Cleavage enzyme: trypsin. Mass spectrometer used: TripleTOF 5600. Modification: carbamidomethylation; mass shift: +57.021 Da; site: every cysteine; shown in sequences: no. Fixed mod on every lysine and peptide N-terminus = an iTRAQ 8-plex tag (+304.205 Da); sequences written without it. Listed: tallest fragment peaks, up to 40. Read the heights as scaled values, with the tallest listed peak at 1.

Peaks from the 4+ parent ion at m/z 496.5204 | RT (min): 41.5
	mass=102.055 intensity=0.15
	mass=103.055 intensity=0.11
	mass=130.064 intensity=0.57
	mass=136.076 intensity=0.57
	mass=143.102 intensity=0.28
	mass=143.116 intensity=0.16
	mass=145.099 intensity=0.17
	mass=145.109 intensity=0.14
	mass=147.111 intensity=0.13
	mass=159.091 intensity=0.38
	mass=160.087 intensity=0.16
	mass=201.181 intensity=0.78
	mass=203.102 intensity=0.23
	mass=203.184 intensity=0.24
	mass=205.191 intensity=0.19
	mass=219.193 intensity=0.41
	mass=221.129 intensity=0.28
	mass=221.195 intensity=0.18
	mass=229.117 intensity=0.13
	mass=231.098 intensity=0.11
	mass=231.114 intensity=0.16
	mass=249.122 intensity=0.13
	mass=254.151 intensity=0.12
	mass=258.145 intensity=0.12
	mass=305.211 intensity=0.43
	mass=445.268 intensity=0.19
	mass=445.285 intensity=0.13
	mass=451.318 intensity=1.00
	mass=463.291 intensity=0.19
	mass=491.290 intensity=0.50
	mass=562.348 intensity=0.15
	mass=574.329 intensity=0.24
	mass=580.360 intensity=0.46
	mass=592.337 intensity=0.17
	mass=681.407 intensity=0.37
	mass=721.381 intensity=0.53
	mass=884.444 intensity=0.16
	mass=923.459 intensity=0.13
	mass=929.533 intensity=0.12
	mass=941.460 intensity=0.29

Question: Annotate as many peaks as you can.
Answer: [(451.318, "y1"), (580.360, "y2"), (681.407, "y3"), (491.290, "b1"), (592.337, "b2"), (721.381, "b3"), (884.444, "b4"), (941.460, "b5"), (562.348, "y2-H2O"), (574.329, "b2-H2O"), (923.459, "b5-H2O"), (463.291, "a1"), (203.102, "TE-CO internal"), (221.129, "TF-CO internal"), (231.098, "TE internal"), (231.114, "TF-H2O internal"), (249.122, "TF internal"), (102.055, "immonium E"), (136.076, "immonium Y"), (159.091, "immonium W"), (305.211, "cleaved tag")]

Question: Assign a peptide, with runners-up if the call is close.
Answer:
1) WTEYGLTFTEK	secure, 99%

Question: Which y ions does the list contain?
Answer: y1, y2 and y3.

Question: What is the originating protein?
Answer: Non-selective voltage-gated ion channel VDAC1 (Vdac1, Q60932), residues 77 to 87.

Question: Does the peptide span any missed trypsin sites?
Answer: None were missed.

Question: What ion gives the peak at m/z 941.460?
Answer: Identity of m/z 941.460: b5 - the first 5 residues (WTEYG), charge 1+.